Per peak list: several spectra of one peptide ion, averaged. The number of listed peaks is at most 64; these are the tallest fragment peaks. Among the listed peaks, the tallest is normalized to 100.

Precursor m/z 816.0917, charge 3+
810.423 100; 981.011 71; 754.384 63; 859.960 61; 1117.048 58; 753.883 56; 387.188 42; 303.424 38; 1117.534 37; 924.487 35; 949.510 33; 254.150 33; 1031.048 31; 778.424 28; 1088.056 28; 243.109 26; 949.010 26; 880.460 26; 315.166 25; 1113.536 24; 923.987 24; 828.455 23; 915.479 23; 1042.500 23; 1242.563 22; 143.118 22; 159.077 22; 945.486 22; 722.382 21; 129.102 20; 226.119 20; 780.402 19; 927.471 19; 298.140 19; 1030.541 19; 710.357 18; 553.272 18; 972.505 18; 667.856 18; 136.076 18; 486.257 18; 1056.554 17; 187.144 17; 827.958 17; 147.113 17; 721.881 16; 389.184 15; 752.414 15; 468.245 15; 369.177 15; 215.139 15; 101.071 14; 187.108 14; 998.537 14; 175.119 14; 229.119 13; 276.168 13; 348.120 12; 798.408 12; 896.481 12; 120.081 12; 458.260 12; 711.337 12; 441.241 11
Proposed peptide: GTLDVNQVIGDTTAVRLNVM[Oxidation]GEK (90%)
Molecular formula: C102H176N30O37S | Theoretical neutral mass: 2445.2533 Da | Matched intensity: 67% | Protein match: Catecholate siderophore receptor Fiu (fiu, P75780) | Location: 197-219 | Taxon: Escherichia coli
Fragment matches: 147.113 y(1), 667.856 y(12)++, 753.883 y(14)++, 810.423 y(15)++, 859.960 y(16)++, 923.987 y(17)++, 981.011 y(18)++, 1030.541 y(19)++, 1088.056 y(20)++, 159.077 b(2), 387.188 b(4), 486.257 b(5), 129.102 y(1)-H2O, 315.166 y(3)-H2O, 945.486 y(8)-NH3, 721.881 y(14)-CH4SO++, 778.424 y(15)-CH4SO++, 827.958 y(16)-CH4SO++, 915.479 y(17)-NH3++, 949.010 y(18)-CH4SO++, 972.505 y(18)-NH3++, 998.537 y(19)-CH4SO++, 254.150 b(3)-H2O, 369.177 b(4)-H2O, 468.245 b(5)-H2O, 711.337 b(7)-NH3, 458.260 a(5), 187.144 internal TL-CO, 215.139 internal TL, 229.119 internal LD, 243.109 internal NQ, 441.241 internal VNQV, 101.071 Q immonium, 722.382 y(14)-CH4SO++ isotope, 754.384 y(14)++ isotope, 828.455 y(16)-CH4SO++ isotope, 924.487 y(17)++ isotope, 949.510 y(18)-CH4SO++ isotope, 1031.048 y(19)++ isotope

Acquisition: Sample: Escherichia coli. MS2 fragmentation method: HCD.